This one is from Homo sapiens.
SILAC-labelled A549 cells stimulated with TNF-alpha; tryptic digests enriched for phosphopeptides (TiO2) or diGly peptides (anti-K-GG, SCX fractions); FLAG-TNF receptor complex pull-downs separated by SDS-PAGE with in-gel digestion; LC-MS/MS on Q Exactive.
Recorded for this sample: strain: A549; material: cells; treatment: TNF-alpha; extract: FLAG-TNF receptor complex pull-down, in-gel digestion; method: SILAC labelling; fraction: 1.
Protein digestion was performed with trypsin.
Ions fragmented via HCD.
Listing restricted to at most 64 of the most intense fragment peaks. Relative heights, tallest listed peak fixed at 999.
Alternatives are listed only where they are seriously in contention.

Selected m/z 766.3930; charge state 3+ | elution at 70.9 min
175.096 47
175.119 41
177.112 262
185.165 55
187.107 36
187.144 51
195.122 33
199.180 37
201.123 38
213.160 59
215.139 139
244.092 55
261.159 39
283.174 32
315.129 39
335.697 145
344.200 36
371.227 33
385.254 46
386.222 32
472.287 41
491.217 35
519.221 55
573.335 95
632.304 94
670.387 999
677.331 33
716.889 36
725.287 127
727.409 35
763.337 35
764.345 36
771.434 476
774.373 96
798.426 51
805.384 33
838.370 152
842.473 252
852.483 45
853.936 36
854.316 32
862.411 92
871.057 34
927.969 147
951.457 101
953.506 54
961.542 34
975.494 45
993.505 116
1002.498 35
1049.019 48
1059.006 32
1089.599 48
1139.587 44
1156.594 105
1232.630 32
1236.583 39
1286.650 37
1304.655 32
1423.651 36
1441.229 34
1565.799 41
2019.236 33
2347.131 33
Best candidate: GAGSYTIMVLFADQATPTSPIR via the M+1 peak
Estimated probability: 90%
Mods: none
Molecular formula: C102H162N26O32S
Explained intensity: 61%
Protein's organism: Homo sapiens
Stretches of unproven order: G1-L10, A12-Q14, P20-I21
Fragment assignments:
y6: 670.387
y7: 771.434
y8: 842.473
y6(2+): 335.697
internal-TI: 215.139
b10: 993.505
y11: 1156.594
y5: 573.335
b7-18: 632.304
b9-18: 862.411
internal-VL: 213.160
internal-VL-28: 185.165
b6-18: 519.221
internal-DQ: 244.092
y9-17: 953.506
internal-TI-28: 187.144
y3: 385.254
b10-18: 975.494
y1: 175.119
y4: 472.287
internal-LF: 261.159
internal-ADQ: 315.129
b8-18+i: 764.345
internal-IMV: 344.200
b8-18: 763.337
y7(2+): 386.222